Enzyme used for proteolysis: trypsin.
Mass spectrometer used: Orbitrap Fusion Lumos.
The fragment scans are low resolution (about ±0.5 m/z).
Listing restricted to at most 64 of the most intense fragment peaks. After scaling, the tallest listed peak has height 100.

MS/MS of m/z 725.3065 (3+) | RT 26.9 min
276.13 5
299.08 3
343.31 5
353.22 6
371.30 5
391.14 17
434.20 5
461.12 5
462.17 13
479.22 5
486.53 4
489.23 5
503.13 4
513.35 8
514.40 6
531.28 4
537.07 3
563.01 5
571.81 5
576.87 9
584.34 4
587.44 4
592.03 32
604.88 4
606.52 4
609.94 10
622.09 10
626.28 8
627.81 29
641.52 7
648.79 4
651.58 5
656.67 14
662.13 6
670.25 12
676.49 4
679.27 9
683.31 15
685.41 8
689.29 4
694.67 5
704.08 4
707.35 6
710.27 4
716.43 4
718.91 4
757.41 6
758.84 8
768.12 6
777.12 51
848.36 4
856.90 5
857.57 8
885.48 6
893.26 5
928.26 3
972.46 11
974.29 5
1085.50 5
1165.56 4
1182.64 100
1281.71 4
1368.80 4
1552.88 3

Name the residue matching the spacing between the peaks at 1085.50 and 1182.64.
The spacing comes out at 97.14. That corresponds to proline (P), residue mass 97.05.

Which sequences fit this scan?
C[Carbamidomethyl]DDAC[Carbamidomethyl]PSSVPLSQMHNEAR [very high]

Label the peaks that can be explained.
b2 at 276.13, b3 at 391.14, b4 at 462.17, y4 at 489.23, y10++ at 592.03, b5 at 622.09, y5 at 626.28, y17-H2O+++ at 627.81, y11++ at 641.52, y6 at 757.41, y14++ at 777.12, y15++ at 856.90, y7 at 885.48, b8 at 893.26, y8 at 972.46, y9 at 1085.50, y10-NH3 at 1165.56, y10 at 1182.64, y11 at 1281.71, y12 at 1368.80, y14 at 1552.88